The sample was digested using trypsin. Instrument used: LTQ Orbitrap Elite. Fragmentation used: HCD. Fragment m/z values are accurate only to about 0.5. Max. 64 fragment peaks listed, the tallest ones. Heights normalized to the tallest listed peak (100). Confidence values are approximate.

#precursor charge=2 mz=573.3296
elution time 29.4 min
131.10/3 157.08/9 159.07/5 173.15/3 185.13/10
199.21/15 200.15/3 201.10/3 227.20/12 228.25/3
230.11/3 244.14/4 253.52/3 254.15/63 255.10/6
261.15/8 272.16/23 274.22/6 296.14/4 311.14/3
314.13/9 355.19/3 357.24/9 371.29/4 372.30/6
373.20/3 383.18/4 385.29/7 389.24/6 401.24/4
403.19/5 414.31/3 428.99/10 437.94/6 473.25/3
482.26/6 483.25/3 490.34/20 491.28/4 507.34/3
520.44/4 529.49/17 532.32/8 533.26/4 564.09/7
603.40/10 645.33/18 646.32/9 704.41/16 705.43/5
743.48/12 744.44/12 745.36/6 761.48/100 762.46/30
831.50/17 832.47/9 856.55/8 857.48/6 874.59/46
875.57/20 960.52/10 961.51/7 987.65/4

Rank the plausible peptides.
ASIIGTITQNK (0.99)

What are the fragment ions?
261.15 (y2), 389.24 (y3), 490.34 (y4), 603.40 (y5), 704.41 (y6), 761.48 (y7), 874.59 (y8), 437.94 (y8^2), 987.65 (y9), 159.07 (b2), 272.16 (b3), 385.29 (b4), 371.29 (y3-H2O), 473.25 (y4-NH3), 743.48 (y7-H2O), 856.55 (y8-H2O), 428.99 (y8-H2O^2), 254.15 (b3-H2O), 131.10 (a2), 357.24 (a4), 414.31 (a5), 491.28 (y4+i), 705.43 (y6+i), 762.46 (y7+i), 875.57 (y8+i)

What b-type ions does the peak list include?
b2, b3 and b4.

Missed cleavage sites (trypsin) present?
There are none.

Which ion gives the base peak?
What appears at m/z 761.48 is y7, namely the last 7 residues (GTITQNK), charge 1+.